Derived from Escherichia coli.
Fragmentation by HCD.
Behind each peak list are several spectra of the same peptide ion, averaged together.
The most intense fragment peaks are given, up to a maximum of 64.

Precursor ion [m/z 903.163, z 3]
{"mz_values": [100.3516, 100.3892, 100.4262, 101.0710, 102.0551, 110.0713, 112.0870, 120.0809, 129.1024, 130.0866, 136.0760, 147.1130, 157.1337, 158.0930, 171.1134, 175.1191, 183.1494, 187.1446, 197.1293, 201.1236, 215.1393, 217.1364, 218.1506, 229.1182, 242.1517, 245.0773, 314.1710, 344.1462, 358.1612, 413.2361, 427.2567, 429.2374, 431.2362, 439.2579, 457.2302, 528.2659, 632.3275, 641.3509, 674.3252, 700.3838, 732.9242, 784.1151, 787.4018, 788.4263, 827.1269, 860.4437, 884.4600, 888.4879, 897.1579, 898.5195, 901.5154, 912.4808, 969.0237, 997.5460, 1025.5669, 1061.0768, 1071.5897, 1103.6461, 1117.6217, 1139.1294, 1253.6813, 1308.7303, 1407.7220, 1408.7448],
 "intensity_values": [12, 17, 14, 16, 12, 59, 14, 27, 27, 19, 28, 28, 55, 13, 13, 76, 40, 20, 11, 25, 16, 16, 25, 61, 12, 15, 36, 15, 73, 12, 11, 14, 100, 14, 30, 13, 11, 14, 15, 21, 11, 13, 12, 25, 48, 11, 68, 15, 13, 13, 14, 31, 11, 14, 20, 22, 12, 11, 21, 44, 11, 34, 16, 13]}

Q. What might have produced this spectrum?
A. LDEVIALLPGAERPTILPLAGDQQR with a sodium ion in place of a proton (+21.982 Da) (unlocalised)
How sure: firm, 99%

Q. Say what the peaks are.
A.
Imm-Q	101.07
Imm-E	102.06
Imm-R-NH3	112.09
y1-NH3	158.09
y1	175.12
internal TI-CO	187.14
internal TI-H2O	197.13
a2	201.12
internal TI	215.14
b2	229.12
internal LAG	242.15
internal DE	245.08
internal DEV	344.15
b3	358.16
internal EVIA	413.24
a4	429.24
y3	431.24
b4	457.23
b6	641.35
y6	674.33
b13++	700.38
y13++	732.92
y22+++	784.12
y7	787.40
y23+++	827.13
y8	884.46
precursor-H2O+++	897.16
y18-NH3++	969.02
y9	997.55
y19-NH3++	1025.57
y20-NH3++	1061.08
y21-NH3++	1117.62
b22++	1139.13
y12	1308.73